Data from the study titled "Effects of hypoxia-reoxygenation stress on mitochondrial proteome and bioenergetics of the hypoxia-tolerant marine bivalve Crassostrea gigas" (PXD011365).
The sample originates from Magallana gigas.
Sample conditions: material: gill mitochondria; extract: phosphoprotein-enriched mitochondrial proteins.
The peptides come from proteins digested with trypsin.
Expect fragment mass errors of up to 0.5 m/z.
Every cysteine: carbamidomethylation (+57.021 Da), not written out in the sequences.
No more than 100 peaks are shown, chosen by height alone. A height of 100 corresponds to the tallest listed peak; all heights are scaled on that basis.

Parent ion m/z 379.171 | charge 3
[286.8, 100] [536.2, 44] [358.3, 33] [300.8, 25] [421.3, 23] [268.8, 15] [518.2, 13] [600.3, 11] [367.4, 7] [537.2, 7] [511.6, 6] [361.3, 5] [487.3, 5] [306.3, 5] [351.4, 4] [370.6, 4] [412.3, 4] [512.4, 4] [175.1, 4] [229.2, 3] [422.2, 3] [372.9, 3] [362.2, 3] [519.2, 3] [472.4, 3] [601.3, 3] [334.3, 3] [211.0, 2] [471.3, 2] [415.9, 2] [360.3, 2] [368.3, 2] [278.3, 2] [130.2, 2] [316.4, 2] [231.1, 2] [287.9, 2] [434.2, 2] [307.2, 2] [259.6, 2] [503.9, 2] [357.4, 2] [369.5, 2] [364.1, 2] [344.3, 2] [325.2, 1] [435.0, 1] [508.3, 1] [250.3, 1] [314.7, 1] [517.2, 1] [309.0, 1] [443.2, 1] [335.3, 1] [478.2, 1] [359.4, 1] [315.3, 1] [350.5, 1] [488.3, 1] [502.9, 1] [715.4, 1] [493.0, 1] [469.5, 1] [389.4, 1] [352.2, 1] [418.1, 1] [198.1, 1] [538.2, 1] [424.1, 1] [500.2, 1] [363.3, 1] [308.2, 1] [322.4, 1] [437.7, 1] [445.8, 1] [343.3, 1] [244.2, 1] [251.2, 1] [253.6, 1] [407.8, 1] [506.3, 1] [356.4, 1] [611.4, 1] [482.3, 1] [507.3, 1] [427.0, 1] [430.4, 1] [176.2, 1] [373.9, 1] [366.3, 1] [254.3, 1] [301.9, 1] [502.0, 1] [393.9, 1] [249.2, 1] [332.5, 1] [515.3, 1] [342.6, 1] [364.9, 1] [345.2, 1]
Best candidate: HYWLDDMR (high, 99%)
Modified residues: none
Formula: C51H70N14O14S
Theoretical neutral mass: 1134.4917 Da
Share of listed intensity explained: 45%
Bond coverage: 5 of 7
Order not fixed by the main ion series: H1-W3
Peaks accounted for: [(175.1, "y1"), (268.8, "y4²⁺"), (300.8, "b4²⁺"), (306.3, "y2"), (358.3, "b5²⁺"), (415.9, "b6²⁺"), (421.3, "y3"), (422.2, "y3 iso1"), (487.3, "b3"), (488.3, "b3 iso1"), (518.2, "y4-H2O"), (536.2, "y4"), (537.2, "y4 iso1"), (600.3, "b4"), (601.3, "b4 iso1")]